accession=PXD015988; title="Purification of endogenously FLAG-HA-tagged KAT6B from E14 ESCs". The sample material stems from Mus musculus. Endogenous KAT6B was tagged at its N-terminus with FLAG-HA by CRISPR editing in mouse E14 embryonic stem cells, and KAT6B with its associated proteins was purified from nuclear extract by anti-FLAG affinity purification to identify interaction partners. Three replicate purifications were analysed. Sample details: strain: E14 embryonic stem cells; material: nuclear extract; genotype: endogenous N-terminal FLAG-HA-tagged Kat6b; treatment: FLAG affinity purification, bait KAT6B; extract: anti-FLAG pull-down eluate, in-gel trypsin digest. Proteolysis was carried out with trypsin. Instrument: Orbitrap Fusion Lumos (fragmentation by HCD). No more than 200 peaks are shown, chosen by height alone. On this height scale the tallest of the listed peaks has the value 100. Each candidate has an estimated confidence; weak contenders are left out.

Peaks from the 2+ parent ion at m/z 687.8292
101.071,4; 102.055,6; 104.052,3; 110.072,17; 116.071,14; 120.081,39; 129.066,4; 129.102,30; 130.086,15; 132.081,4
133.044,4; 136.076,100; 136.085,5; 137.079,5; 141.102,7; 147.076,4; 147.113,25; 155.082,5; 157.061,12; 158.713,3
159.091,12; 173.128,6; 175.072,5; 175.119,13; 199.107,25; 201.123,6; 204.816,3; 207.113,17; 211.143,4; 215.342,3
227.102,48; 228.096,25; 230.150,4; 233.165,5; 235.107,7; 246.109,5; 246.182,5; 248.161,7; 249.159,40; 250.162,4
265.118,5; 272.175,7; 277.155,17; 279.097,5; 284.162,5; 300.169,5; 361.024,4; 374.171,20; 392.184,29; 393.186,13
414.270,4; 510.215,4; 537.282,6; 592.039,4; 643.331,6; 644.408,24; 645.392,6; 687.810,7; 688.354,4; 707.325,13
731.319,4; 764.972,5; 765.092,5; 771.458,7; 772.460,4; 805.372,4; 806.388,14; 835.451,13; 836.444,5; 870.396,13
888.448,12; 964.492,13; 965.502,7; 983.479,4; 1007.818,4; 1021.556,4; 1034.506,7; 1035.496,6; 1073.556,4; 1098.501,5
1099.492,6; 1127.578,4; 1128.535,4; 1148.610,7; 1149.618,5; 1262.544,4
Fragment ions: [(101.07, "immonium Q"), (104.05, "immonium M"), (136.08, "immonium Y"), (137.08, "immonium Y isotope"), (159.09, "immonium W"), (175.12, "y1"), (249.16, "a2"), (250.16, "a2 isotope"), (277.16, "b2"), (374.17, "b3-H2O"), (392.18, "b3"), (393.19, "b3 isotope"), (643.33, "y5-CH4SO"), (707.33, "y5"), (870.40, "y6"), (983.48, "y7"), (1034.51, "y8-CH4SO"), (1035.50, "b8-H2O"), (1098.50, "y8")]
Candidate: LYDLYWQAM(ox)R - 0.99
Modified residues: oxidation on M9; Mass error: +0.0 ppm; Backbone bonds with an ion: 5 of 9; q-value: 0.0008; Protein match: Myb-binding protein 1A (Mybbp1a, Q7TPV4); Protein positions: 1132-1141; Taxon: Mus musculus; Observed mass: 1373.644 Da; Order taken from the database: L1-Y2, W6-M9